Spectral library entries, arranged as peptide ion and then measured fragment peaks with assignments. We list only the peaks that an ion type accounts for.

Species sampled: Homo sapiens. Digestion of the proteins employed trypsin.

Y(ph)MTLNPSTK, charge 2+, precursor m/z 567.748
m/z 216.0454 intensiteit 8 a1
m/z 432.2393 intensiteit 38 y4
m/z 446.2299 intensiteit 20 y8++
m/z 448.1278 intensiteit 7 a3
m/z 458.1138 intensiteit 31 b3-H2O
m/z 476.1243 intensiteit 15 b3
m/z 546.2841 intensiteit 54 y5
m/z 571.2068 intensiteit 9 b4-H2O
m/z 659.3678 intensiteit 48 y6
m/z 675.2546 intensiteit 10 a5
m/z 703.2608 intensiteit 9 b5
m/z 743.4073 intensiteit 23 y7-NH3
m/z 760.4198 intensiteit 100 y7
m/z 869.3294 intensiteit 8 b7-H2O
m/z 891.4615 intensiteit 10 y8
Probability correct: 99%

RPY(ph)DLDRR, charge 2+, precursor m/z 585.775
m/z 331.2184 intensiteit 19 y2
m/z 490.2034 intensiteit 5 b7-NH3++
m/z 498.7147 intensiteit 8 b7++
m/z 507.7245 intensiteit 23 y7++
m/z 536.7853 intensiteit 82 precursor-H3PO4++
m/z 559.3314 intensiteit 21 y4
m/z 576.7700 intensiteit 70 precursor-H2O++
m/z 577.2658 intensiteit 100 precursor-NH3++
m/z 612.2223 intensiteit 23 b4
m/z 674.3574 intensiteit 3 y5
m/z 725.3007 intensiteit 3 b5
m/z 822.3213 intensiteit 3 b6-H2O
m/z 823.3040 intensiteit 4 b6-NH3
m/z 840.3292 intensiteit 44 b6
m/z 979.4057 intensiteit 4 b7-NH3
m/z 996.4264 intensiteit 18 b7
m/z 1014.4402 intensiteit 10 y7
Probability correct: 99%